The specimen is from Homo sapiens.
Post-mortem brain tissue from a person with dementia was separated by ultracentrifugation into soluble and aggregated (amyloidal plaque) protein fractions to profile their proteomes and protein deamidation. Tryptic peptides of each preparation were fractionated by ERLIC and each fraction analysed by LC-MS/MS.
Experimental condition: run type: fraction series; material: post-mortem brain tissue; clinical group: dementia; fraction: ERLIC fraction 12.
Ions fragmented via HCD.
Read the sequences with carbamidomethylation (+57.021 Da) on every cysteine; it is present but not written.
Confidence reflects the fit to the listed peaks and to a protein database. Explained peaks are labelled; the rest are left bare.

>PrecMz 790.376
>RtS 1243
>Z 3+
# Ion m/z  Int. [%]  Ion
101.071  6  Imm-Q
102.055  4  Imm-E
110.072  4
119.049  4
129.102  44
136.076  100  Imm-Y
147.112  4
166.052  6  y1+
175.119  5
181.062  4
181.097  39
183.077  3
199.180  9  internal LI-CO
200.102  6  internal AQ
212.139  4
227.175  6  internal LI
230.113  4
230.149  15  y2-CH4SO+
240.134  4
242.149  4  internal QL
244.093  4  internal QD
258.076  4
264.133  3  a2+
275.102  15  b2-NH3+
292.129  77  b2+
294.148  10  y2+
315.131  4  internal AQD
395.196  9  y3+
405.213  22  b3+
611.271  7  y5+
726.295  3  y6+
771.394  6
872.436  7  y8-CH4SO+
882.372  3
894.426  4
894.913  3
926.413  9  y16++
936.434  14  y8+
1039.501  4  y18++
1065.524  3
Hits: {"YQLIAQDNETEKPIDSETKM(+15.99)": "90%"}
Elemental formula: C100H161N25O39S
Bond coverage: 9 of 19
Species: Homo sapiens
Residues the ladder does not order: Y1-Q2, A5-K12, P13-I14, S16-E17